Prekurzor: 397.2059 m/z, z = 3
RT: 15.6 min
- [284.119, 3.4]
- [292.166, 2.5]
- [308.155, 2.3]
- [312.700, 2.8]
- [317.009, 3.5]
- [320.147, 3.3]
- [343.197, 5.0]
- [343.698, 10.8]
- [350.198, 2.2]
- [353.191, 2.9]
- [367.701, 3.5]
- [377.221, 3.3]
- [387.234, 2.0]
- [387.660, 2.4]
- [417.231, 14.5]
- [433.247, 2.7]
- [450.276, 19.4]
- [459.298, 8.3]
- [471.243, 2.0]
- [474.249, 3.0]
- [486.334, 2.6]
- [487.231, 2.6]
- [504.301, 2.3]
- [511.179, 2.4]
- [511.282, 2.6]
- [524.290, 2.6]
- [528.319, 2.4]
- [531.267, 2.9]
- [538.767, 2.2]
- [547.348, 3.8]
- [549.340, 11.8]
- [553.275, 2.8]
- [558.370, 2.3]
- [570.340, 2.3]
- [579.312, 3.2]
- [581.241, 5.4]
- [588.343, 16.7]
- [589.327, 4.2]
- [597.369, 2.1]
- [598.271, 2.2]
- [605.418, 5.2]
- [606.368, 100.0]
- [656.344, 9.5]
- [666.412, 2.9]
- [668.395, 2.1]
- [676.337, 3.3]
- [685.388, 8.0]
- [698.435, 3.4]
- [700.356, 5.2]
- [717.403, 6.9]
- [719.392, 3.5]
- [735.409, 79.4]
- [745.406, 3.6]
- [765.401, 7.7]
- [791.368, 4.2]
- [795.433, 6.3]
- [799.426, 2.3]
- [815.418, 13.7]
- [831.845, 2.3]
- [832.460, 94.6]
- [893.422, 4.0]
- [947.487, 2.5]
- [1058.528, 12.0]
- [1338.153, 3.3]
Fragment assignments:
- y5, 606.368
- y7, 832.460
- y6, 735.409
- y3, 450.276
- y6-H2O, 717.403
- internal-PEG, 284.119
- y8++, 474.249
- internal-PEGVK, 511.282
- y8, 947.487
- y9++, 538.767
Best hit: LEDPEGVKRF
Chance of being right: 0.99
Molecular formula: C53H84N14O17 | Calculated mass: 1188.6139 Da | Error: -15.1 ppm | Protein's organism: Homo sapiens | Stretches of unproven order: G6-V7, K8-F10

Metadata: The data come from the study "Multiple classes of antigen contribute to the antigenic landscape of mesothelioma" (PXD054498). The biological source of the sample is Homo sapiens. Recorded for this sample: material: pleural effusion cells; clinical group: epithelioid malignant pleural mesothelioma; extract: HLA class I peptides (W6/32 immunoprecipitation). Enzyme: none (no digestion step). Mass spectrometer used: Bruker Daltonics timsTOF series.